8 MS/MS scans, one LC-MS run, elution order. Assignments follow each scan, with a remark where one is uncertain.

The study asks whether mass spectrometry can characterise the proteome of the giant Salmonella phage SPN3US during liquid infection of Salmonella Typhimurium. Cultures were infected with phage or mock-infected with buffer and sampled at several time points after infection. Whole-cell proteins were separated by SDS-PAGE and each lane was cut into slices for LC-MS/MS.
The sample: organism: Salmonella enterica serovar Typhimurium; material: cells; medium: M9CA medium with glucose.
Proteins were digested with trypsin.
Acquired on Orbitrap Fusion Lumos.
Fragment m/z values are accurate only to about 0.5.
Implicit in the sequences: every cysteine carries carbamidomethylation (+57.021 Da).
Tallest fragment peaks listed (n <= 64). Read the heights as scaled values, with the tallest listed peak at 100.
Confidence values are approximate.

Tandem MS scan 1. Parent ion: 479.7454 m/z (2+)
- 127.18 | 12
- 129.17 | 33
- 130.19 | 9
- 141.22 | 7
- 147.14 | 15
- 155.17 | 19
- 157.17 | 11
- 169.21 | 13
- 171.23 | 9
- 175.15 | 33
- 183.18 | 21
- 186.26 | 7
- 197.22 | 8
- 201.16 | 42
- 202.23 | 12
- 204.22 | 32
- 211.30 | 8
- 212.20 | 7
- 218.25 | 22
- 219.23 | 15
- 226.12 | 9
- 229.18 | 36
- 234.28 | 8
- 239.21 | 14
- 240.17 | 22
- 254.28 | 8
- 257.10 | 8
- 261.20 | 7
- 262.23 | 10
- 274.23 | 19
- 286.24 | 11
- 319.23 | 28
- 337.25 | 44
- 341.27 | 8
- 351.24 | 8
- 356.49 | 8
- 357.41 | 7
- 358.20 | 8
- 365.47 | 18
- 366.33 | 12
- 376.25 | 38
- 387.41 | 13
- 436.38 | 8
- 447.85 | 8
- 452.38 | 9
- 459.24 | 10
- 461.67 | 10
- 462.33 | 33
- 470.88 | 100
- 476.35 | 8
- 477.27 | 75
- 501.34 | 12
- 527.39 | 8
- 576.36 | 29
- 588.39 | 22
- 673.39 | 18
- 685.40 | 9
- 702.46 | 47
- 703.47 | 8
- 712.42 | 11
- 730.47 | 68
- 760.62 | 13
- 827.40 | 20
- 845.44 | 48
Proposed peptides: no confident match

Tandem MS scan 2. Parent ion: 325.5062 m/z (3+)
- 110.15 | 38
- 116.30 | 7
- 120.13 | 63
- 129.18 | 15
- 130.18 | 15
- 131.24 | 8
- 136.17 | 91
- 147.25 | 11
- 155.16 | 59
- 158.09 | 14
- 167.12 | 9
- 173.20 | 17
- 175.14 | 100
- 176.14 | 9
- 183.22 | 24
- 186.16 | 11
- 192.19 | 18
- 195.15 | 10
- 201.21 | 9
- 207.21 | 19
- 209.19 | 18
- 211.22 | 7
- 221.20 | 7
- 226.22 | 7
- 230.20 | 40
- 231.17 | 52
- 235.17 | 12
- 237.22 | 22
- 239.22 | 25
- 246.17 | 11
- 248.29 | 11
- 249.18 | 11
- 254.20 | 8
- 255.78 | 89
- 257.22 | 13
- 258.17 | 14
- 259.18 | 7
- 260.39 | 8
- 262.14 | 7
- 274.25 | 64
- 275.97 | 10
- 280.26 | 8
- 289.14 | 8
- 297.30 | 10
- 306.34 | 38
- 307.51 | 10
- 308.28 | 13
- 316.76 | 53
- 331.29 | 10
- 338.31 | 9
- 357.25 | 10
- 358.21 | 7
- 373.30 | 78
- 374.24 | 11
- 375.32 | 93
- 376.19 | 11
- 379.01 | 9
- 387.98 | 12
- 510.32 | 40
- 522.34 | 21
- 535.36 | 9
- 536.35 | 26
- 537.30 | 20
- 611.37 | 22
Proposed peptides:
  EAYTHVVR (high, 95%)
Modifications: none
Elemental formula: C43H67N13O13
Monoisotopic mass: 973.4981 Da
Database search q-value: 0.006
Order not fixed by the main ion series: E1-A2
Ions assigned:
- 110.15 | 38 (immonium H)
- 116.30 | 7 (unassigned)
- 120.13 | 63 (unassigned)
- 129.18 | 15 (unassigned)
- 130.18 | 15 (unassigned)
- 131.24 | 8 (unassigned)
- 136.17 | 91 (immonium Y)
- 147.25 | 11 (unassigned)
- 155.16 | 59 (unassigned)
- 158.09 | 14 (y1-NH3)
- 167.12 | 9 (unassigned)
- 173.20 | 17 (unassigned)
- 175.14 | 100 (y1)
- 176.14 | 9 (unassigned)
- 183.22 | 24 (unassigned)
- 186.16 | 11 (unassigned)
- 192.19 | 18 (unassigned)
- 195.15 | 10 (unassigned)
- 201.21 | 9 (unassigned)
- 207.21 | 19 (unassigned)
- 209.19 | 18 (unassigned)
- 211.22 | 7 (unassigned)
- 221.20 | 7 (unassigned)
- 226.22 | 7 (unassigned)
- 230.20 | 40 (unassigned)
- 231.17 | 52 (unassigned)
- 235.17 | 12 (unassigned)
- 237.22 | 22 (unassigned)
- 239.22 | 25 (unassigned)
- 246.17 | 11 (unassigned)
- 248.29 | 11 (unassigned)
- 249.18 | 11 (unassigned)
- 254.20 | 8 (unassigned)
- 255.78 | 89 (y4(2+))
- 257.22 | 13 (y2-NH3)
- 258.17 | 14 (unassigned)
- 259.18 | 7 (unassigned)
- 260.39 | 8 (unassigned)
- 262.14 | 7 (unassigned)
- 274.25 | 64 (y2)
- 275.97 | 10 (unassigned)
- 280.26 | 8 (unassigned)
- 289.14 | 8 (unassigned)
- 297.30 | 10 (unassigned)
- 306.34 | 38 (y5(2+))
- 307.51 | 10 (unassigned)
- 308.28 | 13 (unassigned)
- 316.76 | 53 (unassigned)
- 331.29 | 10 (unassigned)
- 338.31 | 9 (unassigned)
- 357.25 | 10 (unassigned)
- 358.21 | 7 (unassigned)
- 373.30 | 78 (y3)
- 374.24 | 11 (y3 iso1)
- 375.32 | 93 (unassigned)
- 376.19 | 11 (unassigned)
- 379.01 | 9 (unassigned)
- 387.98 | 12 (y6(2+))
- 510.32 | 40 (y4)
- 522.34 | 21 (unassigned)
- 535.36 | 9 (unassigned)
- 536.35 | 26 (unassigned)
- 537.30 | 20 (unassigned)
- 611.37 | 22 (y5)

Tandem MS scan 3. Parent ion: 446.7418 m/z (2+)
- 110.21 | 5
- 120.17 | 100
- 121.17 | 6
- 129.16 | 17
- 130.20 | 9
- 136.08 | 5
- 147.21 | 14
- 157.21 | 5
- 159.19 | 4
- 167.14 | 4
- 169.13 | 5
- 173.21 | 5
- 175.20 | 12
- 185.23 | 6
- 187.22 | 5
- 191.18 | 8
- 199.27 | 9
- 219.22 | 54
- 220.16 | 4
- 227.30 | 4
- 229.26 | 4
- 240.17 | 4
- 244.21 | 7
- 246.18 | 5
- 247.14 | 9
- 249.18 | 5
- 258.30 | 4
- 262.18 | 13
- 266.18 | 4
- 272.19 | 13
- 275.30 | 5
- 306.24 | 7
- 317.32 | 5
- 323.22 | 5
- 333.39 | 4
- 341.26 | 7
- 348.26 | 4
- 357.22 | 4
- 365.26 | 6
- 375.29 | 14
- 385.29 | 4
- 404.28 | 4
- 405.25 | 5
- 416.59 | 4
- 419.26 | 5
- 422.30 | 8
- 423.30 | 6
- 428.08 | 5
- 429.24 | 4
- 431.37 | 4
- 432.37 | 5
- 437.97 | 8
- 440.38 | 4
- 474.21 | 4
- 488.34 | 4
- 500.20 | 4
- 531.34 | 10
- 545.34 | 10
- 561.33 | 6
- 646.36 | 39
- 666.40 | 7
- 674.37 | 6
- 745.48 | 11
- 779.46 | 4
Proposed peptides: unidentified

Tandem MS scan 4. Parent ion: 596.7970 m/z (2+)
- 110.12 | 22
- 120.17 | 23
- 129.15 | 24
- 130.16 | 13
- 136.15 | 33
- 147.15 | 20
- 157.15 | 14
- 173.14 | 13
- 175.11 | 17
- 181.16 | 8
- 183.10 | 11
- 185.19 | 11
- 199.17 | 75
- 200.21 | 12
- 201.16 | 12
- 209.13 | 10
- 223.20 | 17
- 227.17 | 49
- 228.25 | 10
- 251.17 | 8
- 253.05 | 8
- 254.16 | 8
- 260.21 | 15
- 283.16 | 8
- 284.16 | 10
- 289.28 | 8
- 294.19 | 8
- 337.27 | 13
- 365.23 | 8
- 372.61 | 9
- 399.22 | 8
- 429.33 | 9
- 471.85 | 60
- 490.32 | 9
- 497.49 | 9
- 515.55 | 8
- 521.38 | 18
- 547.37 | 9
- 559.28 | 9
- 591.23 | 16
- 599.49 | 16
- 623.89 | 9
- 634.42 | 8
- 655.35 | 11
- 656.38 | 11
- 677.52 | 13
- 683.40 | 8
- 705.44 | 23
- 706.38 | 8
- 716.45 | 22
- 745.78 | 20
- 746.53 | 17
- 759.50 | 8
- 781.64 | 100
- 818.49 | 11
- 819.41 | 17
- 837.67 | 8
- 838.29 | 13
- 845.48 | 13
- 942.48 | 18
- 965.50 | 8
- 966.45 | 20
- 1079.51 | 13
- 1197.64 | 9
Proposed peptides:
  LSDNELTCLK (high, 90%)
Modifications: only the fixed ones
Elemental formula: C49H85N13O19S
Monoisotopic mass: 1191.5805 Da
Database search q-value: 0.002
Order not fixed by the main ion series: S2-E5, T7-C8
Ions assigned:
- 110.12 | 22 (unassigned)
- 120.17 | 23 (unassigned)
- 129.15 | 24 (y1-H2O)
- 130.16 | 13 (unassigned)
- 136.15 | 33 (unassigned)
- 147.15 | 20 (y1)
- 157.15 | 14 (unassigned)
- 173.14 | 13 (a2)
- 175.11 | 17 (unassigned)
- 181.16 | 8 (unassigned)
- 183.10 | 11 (b2-H2O)
- 185.19 | 11 (unassigned)
- 199.17 | 75 (unassigned)
- 200.21 | 12 (unassigned)
- 201.16 | 12 (unassigned)
- 209.13 | 10 (unassigned)
- 223.20 | 17 (unassigned)
- 227.17 | 49 (unassigned)
- 228.25 | 10 (unassigned)
- 251.17 | 8 (unassigned)
- 253.05 | 8 (unassigned)
- 254.16 | 8 (unassigned)
- 260.21 | 15 (y2)
- 283.16 | 8 (unassigned)
- 284.16 | 10 (unassigned)
- 289.28 | 8 (unassigned)
- 294.19 | 8 (unassigned)
- 337.27 | 13 (unassigned)
- 365.23 | 8 (unassigned)
- 372.61 | 9 (unassigned)
- 399.22 | 8 (unassigned)
- 429.33 | 9 (unassigned)
- 471.85 | 60 (unassigned)
- 490.32 | 9 (unassigned)
- 497.49 | 9 (unassigned)
- 515.55 | 8 (unassigned)
- 521.38 | 18 (y4)
- 547.37 | 9 (unassigned)
- 559.28 | 9 (b5)
- 591.23 | 16 (unassigned)
- 599.49 | 16 (unassigned)
- 623.89 | 9 (unassigned)
- 634.42 | 8 (y5)
- 655.35 | 11 (b6-NH3)
- 656.38 | 11 (unassigned)
- 677.52 | 13 (unassigned)
- 683.40 | 8 (unassigned)
- 705.44 | 23 (unassigned)
- 706.38 | 8 (unassigned)
- 716.45 | 22 (unassigned)
- 745.78 | 20 (unassigned)
- 746.53 | 17 (unassigned)
- 759.50 | 8 (unassigned)
- 781.64 | 100 (unassigned)
- 818.49 | 11 (unassigned)
- 819.41 | 17 (unassigned)
- 837.67 | 8 (unassigned)
- 838.29 | 13 (unassigned)
- 845.48 | 13 (unassigned)
- 942.48 | 18 (unassigned)
- 965.50 | 8 (unassigned)
- 966.45 | 20 (unassigned)
- 1079.51 | 13 (y9)
- 1197.64 | 9 (unassigned)

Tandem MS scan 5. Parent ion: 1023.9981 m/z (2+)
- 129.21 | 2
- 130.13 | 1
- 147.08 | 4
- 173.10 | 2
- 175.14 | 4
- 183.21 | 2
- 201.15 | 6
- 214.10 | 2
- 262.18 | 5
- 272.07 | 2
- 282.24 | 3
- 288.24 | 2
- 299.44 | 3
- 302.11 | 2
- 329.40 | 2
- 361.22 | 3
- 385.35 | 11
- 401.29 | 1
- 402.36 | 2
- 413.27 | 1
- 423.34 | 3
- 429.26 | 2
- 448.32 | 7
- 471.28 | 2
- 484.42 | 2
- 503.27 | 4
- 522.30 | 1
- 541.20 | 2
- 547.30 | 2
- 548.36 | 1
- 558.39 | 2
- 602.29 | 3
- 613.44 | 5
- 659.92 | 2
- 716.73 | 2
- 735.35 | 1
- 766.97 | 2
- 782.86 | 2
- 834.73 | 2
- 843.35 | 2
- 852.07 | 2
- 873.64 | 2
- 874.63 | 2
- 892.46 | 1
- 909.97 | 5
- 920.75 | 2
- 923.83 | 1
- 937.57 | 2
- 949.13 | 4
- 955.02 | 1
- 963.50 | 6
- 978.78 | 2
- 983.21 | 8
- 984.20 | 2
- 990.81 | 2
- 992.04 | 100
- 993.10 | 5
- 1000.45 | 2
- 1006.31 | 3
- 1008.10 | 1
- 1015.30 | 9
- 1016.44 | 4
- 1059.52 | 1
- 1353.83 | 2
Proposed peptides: unassigned

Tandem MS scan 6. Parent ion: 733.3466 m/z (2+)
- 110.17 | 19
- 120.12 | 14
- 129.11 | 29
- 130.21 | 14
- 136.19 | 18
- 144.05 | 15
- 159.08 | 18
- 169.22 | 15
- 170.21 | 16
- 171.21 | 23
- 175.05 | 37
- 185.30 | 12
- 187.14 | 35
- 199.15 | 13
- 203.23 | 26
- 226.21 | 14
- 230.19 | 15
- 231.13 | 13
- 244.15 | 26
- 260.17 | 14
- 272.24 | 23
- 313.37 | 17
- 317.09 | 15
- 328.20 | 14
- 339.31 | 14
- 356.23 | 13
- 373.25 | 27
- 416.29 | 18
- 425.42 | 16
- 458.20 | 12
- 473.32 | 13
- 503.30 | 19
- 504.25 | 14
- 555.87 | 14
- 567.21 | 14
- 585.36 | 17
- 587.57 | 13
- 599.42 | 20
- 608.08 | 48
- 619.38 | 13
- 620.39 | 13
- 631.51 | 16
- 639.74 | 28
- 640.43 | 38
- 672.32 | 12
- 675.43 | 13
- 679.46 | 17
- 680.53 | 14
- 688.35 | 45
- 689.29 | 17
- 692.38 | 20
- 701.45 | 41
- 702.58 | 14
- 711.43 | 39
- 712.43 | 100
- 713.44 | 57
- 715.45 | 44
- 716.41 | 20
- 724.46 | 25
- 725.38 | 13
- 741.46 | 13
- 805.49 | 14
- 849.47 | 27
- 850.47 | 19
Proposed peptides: no reliable match

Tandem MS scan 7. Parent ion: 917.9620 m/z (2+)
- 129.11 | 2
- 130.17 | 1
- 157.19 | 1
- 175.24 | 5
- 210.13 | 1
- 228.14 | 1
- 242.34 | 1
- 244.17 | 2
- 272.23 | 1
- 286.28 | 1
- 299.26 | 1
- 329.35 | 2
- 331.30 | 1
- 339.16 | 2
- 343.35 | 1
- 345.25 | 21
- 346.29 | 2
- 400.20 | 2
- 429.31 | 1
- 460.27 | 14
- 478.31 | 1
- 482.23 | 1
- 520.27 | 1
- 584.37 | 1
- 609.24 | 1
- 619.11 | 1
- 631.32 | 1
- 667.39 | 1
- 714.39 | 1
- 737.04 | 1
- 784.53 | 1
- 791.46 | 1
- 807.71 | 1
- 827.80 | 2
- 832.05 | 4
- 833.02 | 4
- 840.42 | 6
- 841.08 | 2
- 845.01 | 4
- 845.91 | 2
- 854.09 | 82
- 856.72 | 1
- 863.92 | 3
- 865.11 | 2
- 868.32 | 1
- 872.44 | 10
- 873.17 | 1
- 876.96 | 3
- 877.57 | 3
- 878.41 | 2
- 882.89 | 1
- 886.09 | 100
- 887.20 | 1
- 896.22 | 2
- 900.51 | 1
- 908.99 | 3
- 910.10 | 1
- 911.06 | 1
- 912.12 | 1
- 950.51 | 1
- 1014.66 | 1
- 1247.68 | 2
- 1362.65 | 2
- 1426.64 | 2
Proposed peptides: none found

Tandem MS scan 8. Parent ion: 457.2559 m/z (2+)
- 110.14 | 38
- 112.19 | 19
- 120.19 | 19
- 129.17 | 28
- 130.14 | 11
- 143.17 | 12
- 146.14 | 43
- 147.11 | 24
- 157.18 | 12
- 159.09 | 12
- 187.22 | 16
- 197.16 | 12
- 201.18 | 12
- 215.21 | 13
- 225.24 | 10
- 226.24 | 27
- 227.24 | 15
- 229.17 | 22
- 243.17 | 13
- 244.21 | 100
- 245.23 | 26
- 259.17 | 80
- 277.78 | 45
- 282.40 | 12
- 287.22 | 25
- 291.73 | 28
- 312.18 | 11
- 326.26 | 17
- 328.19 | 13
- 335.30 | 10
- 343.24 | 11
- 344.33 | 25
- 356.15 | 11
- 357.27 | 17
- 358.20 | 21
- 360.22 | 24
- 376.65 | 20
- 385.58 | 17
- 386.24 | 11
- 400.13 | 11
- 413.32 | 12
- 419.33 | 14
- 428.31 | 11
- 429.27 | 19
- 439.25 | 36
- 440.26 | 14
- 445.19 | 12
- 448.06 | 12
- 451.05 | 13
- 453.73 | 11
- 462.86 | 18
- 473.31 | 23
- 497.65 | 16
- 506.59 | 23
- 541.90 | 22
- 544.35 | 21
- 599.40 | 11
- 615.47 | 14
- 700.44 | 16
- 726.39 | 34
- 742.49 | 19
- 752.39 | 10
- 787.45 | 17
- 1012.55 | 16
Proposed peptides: unknown